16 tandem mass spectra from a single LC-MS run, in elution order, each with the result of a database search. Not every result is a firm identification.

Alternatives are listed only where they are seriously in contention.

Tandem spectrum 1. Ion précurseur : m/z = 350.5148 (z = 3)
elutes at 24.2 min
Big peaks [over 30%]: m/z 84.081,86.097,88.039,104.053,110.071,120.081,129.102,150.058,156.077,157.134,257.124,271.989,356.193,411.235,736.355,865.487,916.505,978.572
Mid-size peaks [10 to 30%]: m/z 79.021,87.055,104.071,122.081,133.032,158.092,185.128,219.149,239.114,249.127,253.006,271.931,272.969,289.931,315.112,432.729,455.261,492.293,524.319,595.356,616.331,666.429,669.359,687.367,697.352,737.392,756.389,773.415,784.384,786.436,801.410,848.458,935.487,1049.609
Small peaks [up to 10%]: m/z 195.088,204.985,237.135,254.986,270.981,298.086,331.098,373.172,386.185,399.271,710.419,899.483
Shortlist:
1. NAKHNVHVM	high, 99%
Fragment ions: imm(H) (110.071), imm(K-NH3) (84.081), y1+ (150.058), imm(M) (104.053), y6+ (736.355), b7+ (801.410), y8+ (935.487), a1+ (87.055), b7-NH3+ (784.384), y2+ (249.127), y7++ (432.729), a7+ (773.415), a2+ (158.092), y3+ (386.185)

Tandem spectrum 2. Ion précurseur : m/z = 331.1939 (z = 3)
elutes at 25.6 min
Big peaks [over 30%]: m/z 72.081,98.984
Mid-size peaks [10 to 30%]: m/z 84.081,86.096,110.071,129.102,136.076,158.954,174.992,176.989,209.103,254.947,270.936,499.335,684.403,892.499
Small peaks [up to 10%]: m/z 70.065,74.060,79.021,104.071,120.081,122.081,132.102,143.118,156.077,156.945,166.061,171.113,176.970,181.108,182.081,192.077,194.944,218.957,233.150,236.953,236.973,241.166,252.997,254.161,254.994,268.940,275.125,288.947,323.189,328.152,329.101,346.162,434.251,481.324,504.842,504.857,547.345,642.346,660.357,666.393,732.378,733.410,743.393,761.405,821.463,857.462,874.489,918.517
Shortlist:
1. VAHHSKVTL	high, 99%
Fragment ions: imm(V) (72.081), imm(L/I) (86.096), y6+ (684.403), imm(H) (110.071), y8+ (892.499), imm(K-NH3) (84.081), y2+ (233.150), y1+ (132.102), y7+ (821.463), a2+ (143.118), y5+ (547.345), imm(T) (74.060), y6-H2O+ (666.393), b2+ (171.113), b6-H2O+ (642.346), y8-H2O+ (874.489), int. AHH (346.162), b6+ (660.357)

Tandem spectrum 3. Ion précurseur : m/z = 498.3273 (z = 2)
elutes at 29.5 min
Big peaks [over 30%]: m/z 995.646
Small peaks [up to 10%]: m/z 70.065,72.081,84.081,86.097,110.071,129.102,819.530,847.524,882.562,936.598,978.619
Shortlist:
1. RAKGRVPVL	low, 60%
2. something unlisted	low, 40%
Fragment ions: parent+ (995.646), imm(K-NH3) (84.081), imm(P) (70.065), imm(L/I) (86.097), imm(V) (72.081), b8-NH3+ (847.524)

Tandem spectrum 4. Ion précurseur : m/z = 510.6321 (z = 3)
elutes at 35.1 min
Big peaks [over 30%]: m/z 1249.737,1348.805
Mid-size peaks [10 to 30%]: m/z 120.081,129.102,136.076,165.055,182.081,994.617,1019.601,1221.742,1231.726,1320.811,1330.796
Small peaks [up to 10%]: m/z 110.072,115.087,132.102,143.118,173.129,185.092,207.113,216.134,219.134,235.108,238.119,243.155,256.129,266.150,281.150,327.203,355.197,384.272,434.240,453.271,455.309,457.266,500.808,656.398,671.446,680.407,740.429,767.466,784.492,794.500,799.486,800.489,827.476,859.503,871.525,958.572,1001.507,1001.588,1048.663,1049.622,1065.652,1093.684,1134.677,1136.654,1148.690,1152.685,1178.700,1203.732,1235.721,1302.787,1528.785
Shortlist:
1. RVKAPNKSLPSAVY	high, 99%
Fragment ions: b12+ (1249.737), b13+ (1348.805), b12-H2O+ (1231.726), y1+ (182.081), a12+ (1221.742), a13+ (1320.811), imm(Y) (136.076), b9+ (994.617), b2-NH3++ (120.081), b13-H2O+ (1330.796), y2+ (281.150), int. PSA (256.129), b4+ (455.309), b11+ (1178.700), int. PSA-H2O (238.119), int. PS (185.092), int. PSAV (355.197), int. KS (216.134), b3+ (384.272), b7+ (794.500)

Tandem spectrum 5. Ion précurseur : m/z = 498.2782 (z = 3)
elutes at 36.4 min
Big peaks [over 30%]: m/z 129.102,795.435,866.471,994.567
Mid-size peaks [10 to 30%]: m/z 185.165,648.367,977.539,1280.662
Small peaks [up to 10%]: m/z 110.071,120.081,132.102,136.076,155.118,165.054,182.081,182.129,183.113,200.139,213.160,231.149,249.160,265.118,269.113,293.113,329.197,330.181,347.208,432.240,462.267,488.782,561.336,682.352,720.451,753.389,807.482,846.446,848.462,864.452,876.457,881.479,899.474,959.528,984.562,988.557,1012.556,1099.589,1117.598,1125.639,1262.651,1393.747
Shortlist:
1. VIYEGKKGHVLSY	fairly high, 90%
Fragment ions: y11+ (1280.662), a2+ (185.165), b9+ (1012.556), imm(Y) (136.076), y10-H2O+ (1099.589), y2+ (269.113), y12+ (1393.747), y1+ (182.081), b2+ (213.160), y9+ (988.557), y10+ (1117.598), a9+ (984.562), imm(H) (110.071), y11-H2O+ (1262.651)
Probably mixed in: KAFSVRSSL [z=2] - y1+ (132.102), b2+ (200.139), b3+ (347.208), y4+ (462.267), y5+ (561.336), y6+ (648.367), y7+ (795.435), y8+ (866.471)

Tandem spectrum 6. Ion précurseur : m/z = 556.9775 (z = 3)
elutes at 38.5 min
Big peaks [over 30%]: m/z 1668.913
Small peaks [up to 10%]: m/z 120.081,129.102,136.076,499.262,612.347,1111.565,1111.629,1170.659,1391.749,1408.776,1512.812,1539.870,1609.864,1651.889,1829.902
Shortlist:
1. RNIDLVAQRGERLE	fairly high, 90%
Fragment ions: parent+ (1668.913), y10+ (1170.659), b4+ (499.262), b12+ (1408.776), y13+ (1512.812), b5+ (612.347), b12-NH3+ (1391.749)

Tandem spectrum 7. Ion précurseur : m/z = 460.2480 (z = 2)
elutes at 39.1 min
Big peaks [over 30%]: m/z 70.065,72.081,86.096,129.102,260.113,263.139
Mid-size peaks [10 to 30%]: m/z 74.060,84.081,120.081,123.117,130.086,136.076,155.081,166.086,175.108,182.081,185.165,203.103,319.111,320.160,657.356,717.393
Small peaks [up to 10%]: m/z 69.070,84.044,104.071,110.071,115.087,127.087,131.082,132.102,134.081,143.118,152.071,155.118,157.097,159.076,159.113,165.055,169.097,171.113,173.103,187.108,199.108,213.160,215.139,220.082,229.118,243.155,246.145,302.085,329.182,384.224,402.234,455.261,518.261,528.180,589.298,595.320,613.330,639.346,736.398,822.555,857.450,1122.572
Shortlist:
1. TTKAPTGPF	high, 99%
Fragment ions: imm(P) (70.065), y2+ (263.139), imm(K-NH3) (84.081), a1+ (74.060), a2+ (175.108), b7+ (657.356), imm(F) (120.081), y7+ (717.393), b2+ (203.103), y1+ (166.086), y3+ (320.160), y5+ (518.261), b4+ (402.234), y6+ (589.298), b7-H2O+ (639.346), b4-H2O+ (384.224), b7++ (329.182), b8-H2O+ (736.398)

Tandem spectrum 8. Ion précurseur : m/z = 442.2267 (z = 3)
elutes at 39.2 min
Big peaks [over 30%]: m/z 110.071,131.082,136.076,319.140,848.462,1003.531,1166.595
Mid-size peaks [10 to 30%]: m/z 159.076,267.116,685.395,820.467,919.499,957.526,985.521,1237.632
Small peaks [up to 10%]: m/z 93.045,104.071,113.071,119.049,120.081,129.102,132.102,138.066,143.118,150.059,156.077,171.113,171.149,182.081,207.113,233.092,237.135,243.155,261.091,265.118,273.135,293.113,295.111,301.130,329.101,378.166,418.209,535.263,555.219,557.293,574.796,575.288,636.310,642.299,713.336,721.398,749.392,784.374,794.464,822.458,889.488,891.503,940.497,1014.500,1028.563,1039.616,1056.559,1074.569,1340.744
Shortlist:
1. SAYNTRTIVHY	high, 99%
Fragment ions: a2+ (131.082), imm(H) (110.071), y9+ (1166.595), imm(Y) (136.076), y2+ (319.140), y8+ (1003.531), b2+ (159.076), y8-H2O+ (985.521), y10+ (1237.632), y7+ (889.488), y2-H2O+ (301.130), y1+ (182.081), y3+ (418.209), int. VH (237.135), y9-H2O++ (574.796), y9-NH3++ (575.288), int. YNTR (535.263)

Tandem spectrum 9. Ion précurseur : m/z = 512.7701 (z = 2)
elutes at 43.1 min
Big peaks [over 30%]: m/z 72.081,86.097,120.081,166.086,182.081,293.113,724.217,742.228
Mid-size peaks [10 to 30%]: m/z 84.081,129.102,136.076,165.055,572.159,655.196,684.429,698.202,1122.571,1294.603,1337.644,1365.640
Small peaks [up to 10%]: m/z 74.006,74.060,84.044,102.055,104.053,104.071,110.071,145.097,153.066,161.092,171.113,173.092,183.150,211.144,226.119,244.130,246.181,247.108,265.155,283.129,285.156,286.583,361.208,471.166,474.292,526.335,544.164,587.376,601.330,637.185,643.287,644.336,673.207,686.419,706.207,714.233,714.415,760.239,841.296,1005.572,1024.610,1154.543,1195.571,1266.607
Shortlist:
1. TSKINGIEY	fairly high, 90%
Fragment ions: y1+ (182.081), y2-H2O+ (293.113), imm(L/I) (86.097), imm(K-NH3) (84.081), imm(Y) (136.076), a1+ (74.060), a7+ (686.419), b6+ (601.330), imm(E) (102.055), imm(E-H2O) (84.044), b7+ (714.415), a2+ (161.092)

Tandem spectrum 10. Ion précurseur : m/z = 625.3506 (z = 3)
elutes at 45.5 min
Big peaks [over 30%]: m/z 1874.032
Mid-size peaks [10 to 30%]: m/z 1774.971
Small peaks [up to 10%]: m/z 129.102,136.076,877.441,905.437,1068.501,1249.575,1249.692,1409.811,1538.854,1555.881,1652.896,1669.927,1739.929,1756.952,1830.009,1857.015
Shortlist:
1. TLRQLRNRLFQENSV	low, 60%
2. something unlisted	low, 40%
Fragment ions: parent+ (1874.032), b13-NH3+ (1652.896), b12-NH3+ (1538.854), b12+ (1555.881), b11-NH3+ (1409.811), b14+ (1756.952), b13+ (1669.927), b14-NH3+ (1739.929)

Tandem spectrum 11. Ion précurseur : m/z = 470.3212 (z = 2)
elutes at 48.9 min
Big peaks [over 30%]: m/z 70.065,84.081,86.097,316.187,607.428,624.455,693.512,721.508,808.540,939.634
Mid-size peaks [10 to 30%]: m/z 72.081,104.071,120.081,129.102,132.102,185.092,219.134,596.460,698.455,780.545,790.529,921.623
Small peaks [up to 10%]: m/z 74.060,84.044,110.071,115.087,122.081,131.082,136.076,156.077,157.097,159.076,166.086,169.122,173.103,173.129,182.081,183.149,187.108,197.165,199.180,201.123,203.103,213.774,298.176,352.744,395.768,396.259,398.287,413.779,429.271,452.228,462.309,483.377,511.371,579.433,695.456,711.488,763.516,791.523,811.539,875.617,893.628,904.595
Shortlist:
1. KIRILPSL	high, 99%
Fragment ions: b5+ (624.455), parent+ (939.634), imm(L/I) (86.097), imm(P) (70.065), y3+ (316.187), b7+ (808.540), b6+ (721.508), imm(K-NH3) (84.081), a6+ (693.512), b5-NH3+ (607.428), int. PS (185.092), y1+ (132.102), a5+ (596.460), a7+ (780.545), y2+ (219.134), b7-H2O+ (790.529), y6+ (698.455), y3-H2O+ (298.176), y7+ (811.539), int. PS-CO (157.097), b4+ (511.371), b3+ (398.287), b6-NH3++ (352.744), y2-H2O+ (201.123), b7-H2O++ (395.768), a4+ (483.377), y4+ (429.271), b7-NH3++ (396.259)

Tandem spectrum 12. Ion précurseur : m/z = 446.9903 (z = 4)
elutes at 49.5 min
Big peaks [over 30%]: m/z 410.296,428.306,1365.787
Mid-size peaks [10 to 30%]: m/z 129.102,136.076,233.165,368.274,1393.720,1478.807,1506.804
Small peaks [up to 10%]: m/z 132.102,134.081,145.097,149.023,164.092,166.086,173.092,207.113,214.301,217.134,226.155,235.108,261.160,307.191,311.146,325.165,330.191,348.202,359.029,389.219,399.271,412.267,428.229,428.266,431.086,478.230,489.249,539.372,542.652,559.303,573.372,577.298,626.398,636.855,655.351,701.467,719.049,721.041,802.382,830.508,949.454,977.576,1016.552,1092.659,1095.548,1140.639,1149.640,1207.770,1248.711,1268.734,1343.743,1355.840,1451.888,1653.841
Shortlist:
1. YAKDVKFGADARALM(ox)L	fairly high, 90%
Fragment ions: b14+ (1506.804), imm(Y) (136.076), b13+ (1393.720), a14+ (1478.807), b4+ (478.230), y6-CH4SO+ (626.398), a2+ (207.113), y1+ (132.102), y10-CH4SO+ (1016.552), b15+ (1653.841), b5+ (577.298), b2+ (235.108), b10+ (1095.548)

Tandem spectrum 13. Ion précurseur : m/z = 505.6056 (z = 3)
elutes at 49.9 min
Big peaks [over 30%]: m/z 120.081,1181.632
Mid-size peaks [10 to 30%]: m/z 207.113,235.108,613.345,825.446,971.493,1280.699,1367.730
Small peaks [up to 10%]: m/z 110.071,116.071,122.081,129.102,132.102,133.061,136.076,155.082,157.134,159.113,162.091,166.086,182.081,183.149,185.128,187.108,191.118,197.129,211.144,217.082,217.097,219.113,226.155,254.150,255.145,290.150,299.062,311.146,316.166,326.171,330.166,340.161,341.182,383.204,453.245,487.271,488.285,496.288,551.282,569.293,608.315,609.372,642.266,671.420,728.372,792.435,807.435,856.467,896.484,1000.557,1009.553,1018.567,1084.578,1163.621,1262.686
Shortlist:
1. FSVPLDKDFRKY	high, 99%
Fragment ions: y9+ (1181.632), imm(F) (120.081), y10+ (1280.699), y7+ (971.493), y11+ (1367.730), y4+ (613.345), a2+ (207.113), b2+ (235.108), y6+ (856.467), y8+ (1084.578), imm(Y) (136.076), int. PL-CO (183.149), y5+ (728.372), b2-H2O+ (217.097), int. PLD (326.171), y9-H2O+ (1163.621), b3-H2O+ (316.166), int. PL (211.144), int. PLDKD (569.293), int. SV-CO (159.113), int. SV (187.108), y1+ (182.081), y10-H2O+ (1262.686), int. VP (197.129)

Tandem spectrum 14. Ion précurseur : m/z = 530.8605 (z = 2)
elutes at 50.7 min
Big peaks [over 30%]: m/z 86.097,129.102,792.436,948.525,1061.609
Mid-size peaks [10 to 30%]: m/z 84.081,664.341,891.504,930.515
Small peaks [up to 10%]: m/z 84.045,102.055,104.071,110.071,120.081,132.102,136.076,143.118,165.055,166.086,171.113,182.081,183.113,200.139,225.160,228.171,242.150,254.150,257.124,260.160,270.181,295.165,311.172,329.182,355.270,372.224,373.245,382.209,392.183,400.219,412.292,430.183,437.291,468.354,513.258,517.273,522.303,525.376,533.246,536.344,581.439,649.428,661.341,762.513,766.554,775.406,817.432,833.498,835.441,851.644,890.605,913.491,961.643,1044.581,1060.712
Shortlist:
1. VAKLIKILY	high, 99%
Fragment ions: imm(L/I) (86.097), imm(K-NH3) (84.081), b2+ (171.113), imm(Y) (136.076), y1+ (182.081), y7+ (890.605), a2+ (143.118), parent+ (1060.712), b4+ (412.292), y2+ (295.165), y6-NH3++ (373.245), y5+ (649.428), y4-NH3++ (260.160), y6+ (762.513), b7+ (766.554), b5+ (525.376), y7-NH3++ (437.291), y8+ (961.643), y4+ (536.344)

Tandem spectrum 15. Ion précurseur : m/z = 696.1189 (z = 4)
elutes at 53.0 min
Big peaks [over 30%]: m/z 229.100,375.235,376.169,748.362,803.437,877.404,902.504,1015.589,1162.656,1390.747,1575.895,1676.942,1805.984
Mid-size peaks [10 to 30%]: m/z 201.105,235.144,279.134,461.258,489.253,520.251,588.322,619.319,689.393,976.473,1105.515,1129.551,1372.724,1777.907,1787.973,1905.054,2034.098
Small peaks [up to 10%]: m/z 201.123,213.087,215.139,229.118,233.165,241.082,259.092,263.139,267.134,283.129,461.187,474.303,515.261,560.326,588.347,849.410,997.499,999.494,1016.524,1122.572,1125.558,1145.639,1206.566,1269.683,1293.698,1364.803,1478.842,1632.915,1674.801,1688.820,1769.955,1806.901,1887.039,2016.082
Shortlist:
1. RSFEVEEVETPNSTPPRRVQTPLL	fairly high, 90%
Fragment ions: y14+ (1575.895), b7+ (877.404), y15+ (1676.942), b6+ (748.362), y16+ (1805.984), b5+ (619.319), y16-H2O+ (1787.973), b4+ (520.251), b8+ (976.473), b9+ (1105.515), y17+ (1905.054), y18+ (2034.098), y13+ (1478.842), y17-H2O+ (1887.039), y18-H2O+ (2016.082), b10+ (1206.566), y12+ (1364.803), a7+ (849.410)

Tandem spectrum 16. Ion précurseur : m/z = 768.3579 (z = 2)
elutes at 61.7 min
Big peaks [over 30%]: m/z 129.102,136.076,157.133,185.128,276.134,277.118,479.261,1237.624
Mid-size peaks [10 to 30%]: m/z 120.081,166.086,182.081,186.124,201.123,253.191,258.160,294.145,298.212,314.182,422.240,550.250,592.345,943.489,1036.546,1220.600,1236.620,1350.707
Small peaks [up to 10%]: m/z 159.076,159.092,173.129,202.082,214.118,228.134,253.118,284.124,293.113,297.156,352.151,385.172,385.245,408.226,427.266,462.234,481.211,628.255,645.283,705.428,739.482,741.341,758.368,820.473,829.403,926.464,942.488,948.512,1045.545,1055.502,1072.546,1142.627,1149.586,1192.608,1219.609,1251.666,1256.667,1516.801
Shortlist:
1. SAYEALEKYPMAY	fairly high, 90%
Fragment ions: imm(Y) (136.076), a3+ (294.145), y1+ (182.081), y4+ (481.211), b9+ (1055.502), y2+ (253.118), b2+ (159.076)
Probably mixed in: IAISNSENLLGKQF [z=2] - y1+ (166.086), b2+ (185.128), b3+ (298.212), b4+ (385.245), y3+ (422.240), y4+ (479.261), y5+ (592.345), y6+ (705.428), b8+ (829.403), b9+ (942.488), y8+ (948.512), y10+ (1149.586), y11+ (1236.620)

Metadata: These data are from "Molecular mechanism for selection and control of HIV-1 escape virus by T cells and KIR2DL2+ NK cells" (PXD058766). The study's record names Homo sapiens and Human immunodeficiency virus 1. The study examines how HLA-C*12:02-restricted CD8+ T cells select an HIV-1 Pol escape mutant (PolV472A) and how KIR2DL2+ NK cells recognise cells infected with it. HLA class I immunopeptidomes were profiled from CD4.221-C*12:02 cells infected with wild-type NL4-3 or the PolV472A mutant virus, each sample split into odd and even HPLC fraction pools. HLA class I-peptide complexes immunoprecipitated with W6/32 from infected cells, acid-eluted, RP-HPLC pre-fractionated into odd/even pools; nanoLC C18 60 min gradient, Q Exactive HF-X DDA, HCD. Recorded for this sample: strain: CD4.221-C*12:02; material: B lymphoblastoid cells; treatment: HIV-1 NL4-3 PolV472A infection; genotype: virus Pol V472A mutant; time: 3 days post infection; extract: HLA class I peptides (W6/32 immunoprecipitation); fraction: odd fraction pool. Sample preparation did not include digestion with a protease.